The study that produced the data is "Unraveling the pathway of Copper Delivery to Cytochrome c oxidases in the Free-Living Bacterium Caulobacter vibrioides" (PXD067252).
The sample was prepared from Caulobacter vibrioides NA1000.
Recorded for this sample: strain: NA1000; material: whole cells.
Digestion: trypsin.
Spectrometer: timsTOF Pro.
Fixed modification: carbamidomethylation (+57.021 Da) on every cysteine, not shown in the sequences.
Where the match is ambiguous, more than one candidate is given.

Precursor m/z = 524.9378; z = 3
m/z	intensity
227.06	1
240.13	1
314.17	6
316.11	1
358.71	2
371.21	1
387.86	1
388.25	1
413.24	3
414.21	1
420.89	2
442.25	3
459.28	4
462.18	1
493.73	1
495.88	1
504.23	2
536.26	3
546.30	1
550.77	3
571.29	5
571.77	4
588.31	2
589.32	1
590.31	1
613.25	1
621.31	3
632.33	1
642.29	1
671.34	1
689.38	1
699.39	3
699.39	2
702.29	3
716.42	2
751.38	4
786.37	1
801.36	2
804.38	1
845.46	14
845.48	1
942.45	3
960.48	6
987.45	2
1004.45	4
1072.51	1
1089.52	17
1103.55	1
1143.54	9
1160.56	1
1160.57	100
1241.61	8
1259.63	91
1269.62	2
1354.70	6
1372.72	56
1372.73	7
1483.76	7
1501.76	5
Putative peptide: AEIVAEDEKEAGRR [confident, 99%]
Chemical formula: C64H109N21O25 | Error: +0.8 ppm | Backbone bonds with an ion: 10 of 13 | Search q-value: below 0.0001 | Protein match: 3-dehydroquinate synthase (aroB, B8H332) | Residues whose order the peaks leave open: K9-E10, G12-R14
Marked peaks:
388.25	y3
459.28	y4
716.42	y6
358.71	y6++
845.46	y7
960.48	y8
1089.52	y9
1160.57	y10
1259.63	y11
1372.72	y12
1501.76	y13
751.38	y13++
314.17	b3
413.24	b4
371.21	y3-NH3
442.25	y4-NH3
571.29	y5-NH3
699.39	y6-NH3
1072.51	y9-NH3
536.26	y9-H2O++
1143.54	y10-NH3
571.77	y10-H2O++
1241.61	y11-H2O
621.31	y11-H2O++
1354.70	y12-H2O
1483.76	y13-H2O
316.11	AED internal
414.21	EAGR internal